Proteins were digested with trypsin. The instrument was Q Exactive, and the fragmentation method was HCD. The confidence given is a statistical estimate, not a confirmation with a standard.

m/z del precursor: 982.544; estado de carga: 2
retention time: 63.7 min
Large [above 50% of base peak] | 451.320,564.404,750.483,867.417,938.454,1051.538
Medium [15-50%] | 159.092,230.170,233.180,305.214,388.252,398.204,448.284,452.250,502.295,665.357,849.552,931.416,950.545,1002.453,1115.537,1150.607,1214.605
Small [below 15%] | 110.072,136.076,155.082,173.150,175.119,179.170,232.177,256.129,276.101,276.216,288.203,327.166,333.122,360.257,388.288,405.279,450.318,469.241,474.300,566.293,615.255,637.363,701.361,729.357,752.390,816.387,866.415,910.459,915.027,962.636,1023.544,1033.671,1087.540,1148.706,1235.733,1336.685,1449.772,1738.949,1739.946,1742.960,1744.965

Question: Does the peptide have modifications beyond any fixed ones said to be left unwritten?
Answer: Yes, this peptide carries a TMTpro tag on the N-terminus, oxidation on M1 and a TMTpro tag on K11.

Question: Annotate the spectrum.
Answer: 451.320 -> y1, 564.404 -> y2, 750.483 -> y3, 849.552 -> y4, 962.636 -> y5, 1033.671 -> y6, 1148.706 -> y7, 1235.733 -> y8, 452.250 -> b1, 566.293 -> b2, 729.357 -> b3, 816.387 -> b4, 931.416 -> b5, 1002.453 -> b6, 1115.537 -> b7, 1214.605 -> b8, 502.295 -> b2-64, 665.357 -> b3-64, 752.390 -> b4-64, 867.417 -> b5-64, 938.454 -> b6-64, 1051.538 -> b7-64, 1150.607 -> b8-64, 1336.685 -> b9-64, 1449.772 -> b10-64, 701.361 -> a3, 1087.540 -> a7, 950.545 -> precursor-64^2+, 136.076 -> imm(Y), 159.092 -> imm(W), 305.214 -> intact tag

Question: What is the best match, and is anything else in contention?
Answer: (tmtpro)-M(ox)NYSDAIVWLK(tmtpro)
Est. probability: 99%

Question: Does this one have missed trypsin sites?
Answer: None present.

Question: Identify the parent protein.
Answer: Asparagine--tRNA ligase, cytoplasmic (NARS1, O43776), residues 391 to 401.